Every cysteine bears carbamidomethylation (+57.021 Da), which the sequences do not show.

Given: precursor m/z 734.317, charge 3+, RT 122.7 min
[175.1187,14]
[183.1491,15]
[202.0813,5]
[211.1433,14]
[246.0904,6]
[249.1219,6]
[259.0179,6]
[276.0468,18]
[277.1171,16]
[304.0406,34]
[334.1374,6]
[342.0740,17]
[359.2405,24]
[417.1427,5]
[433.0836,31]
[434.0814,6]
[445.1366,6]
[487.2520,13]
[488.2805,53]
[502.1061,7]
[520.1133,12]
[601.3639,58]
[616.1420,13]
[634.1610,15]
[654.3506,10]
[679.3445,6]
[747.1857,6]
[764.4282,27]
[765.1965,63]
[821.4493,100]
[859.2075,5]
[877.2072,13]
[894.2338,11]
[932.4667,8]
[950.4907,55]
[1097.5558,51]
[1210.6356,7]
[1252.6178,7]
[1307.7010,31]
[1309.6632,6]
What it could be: unidentified

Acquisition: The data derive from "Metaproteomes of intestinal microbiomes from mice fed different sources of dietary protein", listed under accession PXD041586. Experimental condition: strain: C57BL/6J; material: feces; treatment: 20% casein protein diet. Proteolysis: trypsin. The peptide ions were fragmented by HCD; the mass spectrometer was Q Exactive HF.